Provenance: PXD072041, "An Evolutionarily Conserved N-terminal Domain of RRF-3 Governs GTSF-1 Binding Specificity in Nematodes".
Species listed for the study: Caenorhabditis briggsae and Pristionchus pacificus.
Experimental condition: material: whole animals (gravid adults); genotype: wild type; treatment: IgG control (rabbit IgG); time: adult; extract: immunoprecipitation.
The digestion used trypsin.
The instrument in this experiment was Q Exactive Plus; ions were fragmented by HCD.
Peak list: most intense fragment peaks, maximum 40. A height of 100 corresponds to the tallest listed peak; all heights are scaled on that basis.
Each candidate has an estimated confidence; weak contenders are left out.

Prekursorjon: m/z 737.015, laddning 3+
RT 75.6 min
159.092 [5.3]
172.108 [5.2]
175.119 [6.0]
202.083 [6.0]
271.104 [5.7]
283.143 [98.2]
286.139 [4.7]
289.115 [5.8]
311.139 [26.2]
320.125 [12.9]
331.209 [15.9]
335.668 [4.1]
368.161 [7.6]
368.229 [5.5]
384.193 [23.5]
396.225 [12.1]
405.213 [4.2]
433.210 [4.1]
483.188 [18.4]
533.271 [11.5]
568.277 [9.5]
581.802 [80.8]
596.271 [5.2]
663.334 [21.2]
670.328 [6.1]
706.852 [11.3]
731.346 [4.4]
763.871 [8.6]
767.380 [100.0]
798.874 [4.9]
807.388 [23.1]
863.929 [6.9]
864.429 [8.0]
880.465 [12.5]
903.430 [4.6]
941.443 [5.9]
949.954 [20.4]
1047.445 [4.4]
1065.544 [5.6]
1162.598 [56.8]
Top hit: YFGDLSNSYPGQIPHSDGVR [very strong]
PTMs: none; Formula: C98H141N27O32; Calculated mass: 2208.0236 Da; Explained intensity: 96%; Bonds covered: 15 of 19; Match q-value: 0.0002; Protein's organism: Pristionchus pacificus; Neutral mass: 2208.023 Da; Order not fixed by the main ion series: Y1-F2, G11-Q12, S16-D17, G18-V19
Marked peaks:
y7 767.380
a2 283.143
y11++ 581.802
y11 1162.598
b2 311.139
y7++ 384.193
y15++ 807.388
y12++ 663.334
y18++ 949.954
b4 483.188
y3 331.209
int. FGD 320.125
y8 880.465
int. PGQI 396.225
y5 533.271
y13++ 706.852
a5 568.277
y14++ 763.871
y16++ M+1 864.429
b3 368.161
y16++ 863.929
y6 670.328
y1 175.119
int. SN 202.083
y18-NH3++ 941.443
int. SNS 289.115
int. SNS-H2O 271.104
y10 1065.544
b5 596.271
y15-NH3++ 798.874
int. GDL 286.139
b9 1047.445
prec-NH3+++ 731.346
int. FGDL 433.210
y6++ 335.668